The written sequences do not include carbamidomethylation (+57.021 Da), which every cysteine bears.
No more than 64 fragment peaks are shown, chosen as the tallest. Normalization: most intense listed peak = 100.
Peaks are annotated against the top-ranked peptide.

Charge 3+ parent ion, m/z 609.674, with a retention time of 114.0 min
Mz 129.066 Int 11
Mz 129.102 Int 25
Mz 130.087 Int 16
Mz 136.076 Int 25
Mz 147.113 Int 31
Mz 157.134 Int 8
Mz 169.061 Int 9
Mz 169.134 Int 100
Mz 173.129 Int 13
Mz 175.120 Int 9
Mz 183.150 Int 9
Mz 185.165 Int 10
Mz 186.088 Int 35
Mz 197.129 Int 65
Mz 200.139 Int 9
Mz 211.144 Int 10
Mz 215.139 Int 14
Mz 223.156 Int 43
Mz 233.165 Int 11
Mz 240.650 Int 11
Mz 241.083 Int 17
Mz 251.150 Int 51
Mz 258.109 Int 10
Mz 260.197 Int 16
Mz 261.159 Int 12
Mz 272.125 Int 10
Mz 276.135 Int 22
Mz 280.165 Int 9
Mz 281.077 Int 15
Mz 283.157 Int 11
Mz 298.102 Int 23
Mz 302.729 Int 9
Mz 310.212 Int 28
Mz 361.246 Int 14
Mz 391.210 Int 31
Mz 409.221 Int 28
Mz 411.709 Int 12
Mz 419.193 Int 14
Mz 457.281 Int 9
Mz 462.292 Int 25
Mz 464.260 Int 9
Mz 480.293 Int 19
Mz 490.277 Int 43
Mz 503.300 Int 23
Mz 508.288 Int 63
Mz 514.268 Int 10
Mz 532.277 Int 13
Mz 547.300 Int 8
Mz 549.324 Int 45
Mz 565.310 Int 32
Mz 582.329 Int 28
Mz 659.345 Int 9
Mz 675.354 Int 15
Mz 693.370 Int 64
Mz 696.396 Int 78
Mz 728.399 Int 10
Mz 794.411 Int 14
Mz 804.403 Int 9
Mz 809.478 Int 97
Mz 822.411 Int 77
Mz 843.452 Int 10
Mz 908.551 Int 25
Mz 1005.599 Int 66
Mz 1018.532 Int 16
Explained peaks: 147.113 is y1 +K | 260.197 is y2 +I | 361.246 is y3 +T | 462.292 is y4 +T | 549.324 is y5 +S | 696.396 is y6 +F | 809.478 is y7 +L | 908.551 is y8 +V | 1005.599 is y9 +P | 503.300 is y9++ | 251.150 is b2 +HI | 409.221 is b4 +GT | 508.288 is b5 +V | 565.310 is b6 +G | 283.157 is b6++ | 693.370 is b7 +Q | 822.411 is b8 +E | 411.709 is b8++ | 1018.532 is b10 +PV | 129.102 is y1-H2O | 130.087 is y1-NH3 | 391.210 is b4-H2O | 490.277 is b5-H2O | 547.300 is b6-H2O | 675.354 is b7-H2O | 804.403 is b8-H2O | 223.156 is a2 | 480.293 is a5 | 794.411 is a8 | 169.134 is internal PV-CO | 186.088 is internal GQ | 197.129 is internal PV | 215.139 is internal TI | 233.165 is internal LF-CO | 258.109 is internal QE | 261.159 is internal LF | 310.212 is internal PVL | 457.281 is internal PVLF
Rank 1: HIGTVGQEPVLFSTTIK [99%]
Chemical formula: C83H135N21O25
Intensity explained: 79%
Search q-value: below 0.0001
Neutral mass: 1826.000 Da
Residues whose order the peaks leave open: H1-I2, G3-T4

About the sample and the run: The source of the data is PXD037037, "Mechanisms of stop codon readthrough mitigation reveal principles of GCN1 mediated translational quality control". The study's record names Caenorhabditis elegans and Homo sapiens. Cleaved with trypsin. Run on Q Exactive HF, fragmented with HCD.